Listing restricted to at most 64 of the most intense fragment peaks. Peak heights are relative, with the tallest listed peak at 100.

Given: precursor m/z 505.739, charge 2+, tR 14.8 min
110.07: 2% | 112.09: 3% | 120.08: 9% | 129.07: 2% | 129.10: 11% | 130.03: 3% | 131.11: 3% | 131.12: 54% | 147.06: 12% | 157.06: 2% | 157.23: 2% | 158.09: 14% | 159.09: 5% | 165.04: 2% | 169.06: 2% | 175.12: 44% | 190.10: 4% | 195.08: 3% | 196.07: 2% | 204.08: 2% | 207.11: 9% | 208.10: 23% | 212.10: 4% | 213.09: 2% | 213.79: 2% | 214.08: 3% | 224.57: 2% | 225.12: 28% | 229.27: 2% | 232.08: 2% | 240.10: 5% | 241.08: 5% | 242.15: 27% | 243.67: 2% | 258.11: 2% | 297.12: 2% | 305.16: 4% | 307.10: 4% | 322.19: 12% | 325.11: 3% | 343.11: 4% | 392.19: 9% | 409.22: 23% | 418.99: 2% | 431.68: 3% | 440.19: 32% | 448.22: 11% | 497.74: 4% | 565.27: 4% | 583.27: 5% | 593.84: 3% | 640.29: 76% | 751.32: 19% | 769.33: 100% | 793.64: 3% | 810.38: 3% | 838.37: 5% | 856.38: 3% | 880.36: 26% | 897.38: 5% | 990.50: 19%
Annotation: y1 +R = 175.12 | y2 +F = 322.19 | y3 +S = 409.22 | y4 +C[Propionamide] = 583.27 | y5 +G = 640.29 | y6 +E = 769.33 | y7 +Q = 897.38 | b2 +LQ = 242.15 | y1-NH3 = 158.09 | y2-NH3 = 305.16 | y3-NH3 = 392.19 | y6-H2O = 751.32 | y7-NH3 = 880.36 | y7-H2O++ = 440.19 | b2-NH3 = 225.12 | int GC[Propionamide]-CO = 204.08 | int GC[Propionamide] = 232.08 | int QE-H2O = 240.10 | int QE = 258.11 | immonium R-NH3 = 112.09 | immonium F = 120.08
Potential peptides:
- LQEGC[Propionamide]SFR, probability 0.90
PTMs: propionamide on C5
Theoretical neutral mass: 1009.4651 Da
Backbone bonds with an ion: 7 of 7
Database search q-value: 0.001
Neutral mass: 1009.463 Da
Residues the ladder does not order: none

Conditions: Material from Arabidopsis thaliana was analysed. The proteins underwent trypsin digestion. The technique used to fragment the peptides was HCD.